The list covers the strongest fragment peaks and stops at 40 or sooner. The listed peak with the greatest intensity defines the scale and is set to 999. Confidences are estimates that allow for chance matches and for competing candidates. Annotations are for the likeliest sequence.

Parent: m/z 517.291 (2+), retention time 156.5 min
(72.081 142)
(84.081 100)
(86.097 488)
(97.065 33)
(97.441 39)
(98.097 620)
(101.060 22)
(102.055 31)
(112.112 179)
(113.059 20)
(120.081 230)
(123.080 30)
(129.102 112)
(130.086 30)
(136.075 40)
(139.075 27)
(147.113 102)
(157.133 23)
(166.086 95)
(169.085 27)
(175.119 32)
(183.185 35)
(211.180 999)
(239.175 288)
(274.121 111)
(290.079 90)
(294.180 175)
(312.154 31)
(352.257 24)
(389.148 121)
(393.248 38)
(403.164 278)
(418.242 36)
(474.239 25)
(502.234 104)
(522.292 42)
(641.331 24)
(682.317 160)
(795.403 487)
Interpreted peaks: 147.113 is y1, 294.180 is y2, 393.248 is y3, 522.292 is y4, 682.317 is y5, 795.403 is y6, 239.175 is b2, 352.257 is b3, 641.331 is b5, 129.102 is y1-18, 130.086 is y1-17, 112.112 is a1, 211.180 is a2, 274.121 is int(LC[+57.0215]), 290.079 is int(C[+57.0215]E), 389.148 is int(C[+57.0215]EV), 403.164 is int(LC[+57.0215]E), 502.234 is int(VLC[+57.0215]E), 72.081 is V immonium, 84.081 is K-17 immonium, 86.097 is L/I immonium, 102.055 is E immonium, 120.081 is F immonium
Proposed sequence: [+26.0157]-LVLC[+57.0215]EVFK (high, 85%); anything else (very low, 15%)
Cleavages seen: 6 of 7
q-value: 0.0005
Measured neutral mass: 1032.567 Da

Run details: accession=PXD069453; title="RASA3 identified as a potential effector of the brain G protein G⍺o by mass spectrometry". Derived from Mus musculus. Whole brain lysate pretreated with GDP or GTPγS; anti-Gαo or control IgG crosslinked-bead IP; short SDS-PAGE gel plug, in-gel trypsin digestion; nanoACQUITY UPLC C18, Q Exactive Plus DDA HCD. Experimental condition: material: whole brain lysate immunoprecipitate; treatment: anti-Gαo IP, GTPγS; dose: 100 µM nucleotide; extract: gel plug in-gel tryptic digest. Enzymatic digestion was performed using trypsin. Measurements were performed with Q Exactive Plus as the instrument.